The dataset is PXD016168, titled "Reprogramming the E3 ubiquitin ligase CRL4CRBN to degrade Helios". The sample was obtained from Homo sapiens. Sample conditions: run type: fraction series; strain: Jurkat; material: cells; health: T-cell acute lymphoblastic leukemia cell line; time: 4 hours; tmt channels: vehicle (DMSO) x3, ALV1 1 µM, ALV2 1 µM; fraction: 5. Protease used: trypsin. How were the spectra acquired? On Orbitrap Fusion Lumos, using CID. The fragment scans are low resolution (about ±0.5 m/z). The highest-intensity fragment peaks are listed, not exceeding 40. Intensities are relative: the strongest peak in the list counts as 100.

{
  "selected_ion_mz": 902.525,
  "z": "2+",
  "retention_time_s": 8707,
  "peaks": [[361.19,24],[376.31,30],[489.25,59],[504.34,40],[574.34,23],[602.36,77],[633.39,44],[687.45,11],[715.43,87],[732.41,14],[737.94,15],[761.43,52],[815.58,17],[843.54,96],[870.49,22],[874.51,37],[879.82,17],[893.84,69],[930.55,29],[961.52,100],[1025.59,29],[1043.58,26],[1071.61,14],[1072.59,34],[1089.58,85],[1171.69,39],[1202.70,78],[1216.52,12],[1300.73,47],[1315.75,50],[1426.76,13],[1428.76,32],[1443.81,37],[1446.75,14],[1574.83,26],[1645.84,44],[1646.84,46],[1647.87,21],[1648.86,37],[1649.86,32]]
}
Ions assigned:
m/z 376.31: y1 +K(+229.16)
m/z 504.34: y2 +Q
m/z 633.39: y3 +E
m/z 761.43: y4 +Q
m/z 874.51: y5 +L
m/z 961.52: y6 +S
m/z 1089.58: y7 +Q
m/z 1202.70: y8 +L
m/z 1315.75: y9 +L
m/z 1443.81: y10 +Q
m/z 361.19: b1 +(+229.16)-M
m/z 489.25: b2 +Q
m/z 602.36: b3 +L
m/z 715.43: b4 +L
m/z 843.54: b5 +Q
m/z 930.55: b6 +S
m/z 1043.58: b7 +L
m/z 1171.69: b8 +Q
m/z 1300.73: b9 +E
m/z 1428.76: b10 +Q
m/z 1071.61: y7-H2O
m/z 1072.59: y7-NH3
m/z 1426.76: y10-NH3
m/z 1025.59: b7-H2O
m/z 574.34: a3
m/z 687.45: a4
m/z 815.58: a5
m/z 893.84: p-H2O²⁺
Peptide candidates:
1. (+229.16)-MQLLQSLQEQK(+229.16) (0.99)
Formula: C73[13C]8H140N18[15N]2O23S; Calculated mass: 1803.0330 Da; Explained intensity: 81%; Bond coverage: 10 of 10; Protein match: Thyroid receptor-interacting protein 11 (TRIP11, Q15643); Position in protein: 927-937; Taxon: Homo sapiens